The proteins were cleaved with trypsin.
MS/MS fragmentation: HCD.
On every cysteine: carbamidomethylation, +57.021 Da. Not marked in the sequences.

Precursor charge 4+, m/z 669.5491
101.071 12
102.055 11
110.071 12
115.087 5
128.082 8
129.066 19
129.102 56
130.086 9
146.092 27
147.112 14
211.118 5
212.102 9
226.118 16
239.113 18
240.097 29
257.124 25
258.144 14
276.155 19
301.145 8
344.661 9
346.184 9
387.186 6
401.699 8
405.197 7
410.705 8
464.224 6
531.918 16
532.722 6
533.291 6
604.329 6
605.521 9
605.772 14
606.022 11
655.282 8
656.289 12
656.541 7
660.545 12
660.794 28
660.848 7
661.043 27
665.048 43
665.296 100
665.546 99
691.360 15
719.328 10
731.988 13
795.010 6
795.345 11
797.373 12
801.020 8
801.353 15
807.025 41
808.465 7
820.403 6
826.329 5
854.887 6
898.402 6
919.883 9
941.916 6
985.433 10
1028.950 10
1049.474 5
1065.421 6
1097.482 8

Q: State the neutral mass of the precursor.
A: 2674.167 Da; that is (m/z − 1.00728) times 4.

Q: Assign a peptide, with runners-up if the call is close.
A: QQPQHSSSSN(+0.98)GVKMENDESAKEEK (confidence 99%)

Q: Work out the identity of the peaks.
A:
665.296 → prec-NH3++++
665.546 → prec-NH3++++ isotope
129.102 → y1-H2O
665.048 → prec-H2O++++
807.025 → y22+++
240.097 → b2-NH3
257.124 → b2
276.155 → y2
239.113 → b2-H2O
226.118 → internal QP
531.918 → y14+++
691.360 → y6
147.112 → y1
258.144 → y2-H2O
605.772 → y22++++ isotope
731.988 → y20+++
110.071 → Imm-H
797.373 → y14++
101.071 → a1
102.055 → Imm-E
606.022 → y22++++ 2nd isotope
719.328 → y12++
1028.950 → y19++
985.433 → y18++
344.661 → b6-H2O++
346.184 → y6++
919.883 → b17-NH3++
605.521 → y22++++
130.086 → y1-NH3
410.705 → y7++
301.145 → b5-H2O++
1097.482 → y20++
401.699 → y7-H2O++
655.282 → y11++
405.197 → y3
533.291 → y4
464.224 → b4-H2O
820.403 → y7
1065.421 → b10-NH3
532.722 → b10-H2O++
604.329 → y5
898.402 → y16++
941.916 → y17++
854.887 → y15++
387.186 → y3-H2O
1049.474 → y9